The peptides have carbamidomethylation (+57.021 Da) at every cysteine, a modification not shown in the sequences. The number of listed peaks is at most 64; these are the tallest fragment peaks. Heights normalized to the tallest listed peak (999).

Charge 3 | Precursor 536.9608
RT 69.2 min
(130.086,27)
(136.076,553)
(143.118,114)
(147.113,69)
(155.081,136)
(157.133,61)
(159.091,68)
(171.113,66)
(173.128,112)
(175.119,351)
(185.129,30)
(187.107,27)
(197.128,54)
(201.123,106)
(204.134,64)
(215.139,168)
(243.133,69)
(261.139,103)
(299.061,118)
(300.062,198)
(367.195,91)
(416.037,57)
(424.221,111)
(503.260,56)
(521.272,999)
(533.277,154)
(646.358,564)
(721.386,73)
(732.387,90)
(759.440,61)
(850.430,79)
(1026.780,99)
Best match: M[Oxidation]KVSALIESLPGYGK
Match confidence: 0.99
Other candidates: none close
Molecular formula: C72H121N17O22S | Intensity explained: 74% | Backbone bonds with an ion: 9 of 14 | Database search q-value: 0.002 | Measured neutral mass: 1607.861 Da | Residues whose order the peaks leave open: M1-A5, S9-L10
Fragment assignments:
y1: 147.113
y2: 204.134
y3: 367.195
y4: 424.221
y5: 521.272
y5++: 261.139
y7: 721.386
y8: 850.430
b5: 533.277
b6: 646.358
b7: 759.440
y1-NH3: 130.086
y2-NH3: 187.107
PG internal: 155.081
AL-CO internal: 157.133
SL-CO internal: 173.128
AL internal: 185.129
SL internal: 201.123
IE-CO internal: 215.139
IE internal: 243.133
imm(Y): 136.076

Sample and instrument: Proteins were proteolysed with trypsin. Data acquired on Q Exactive.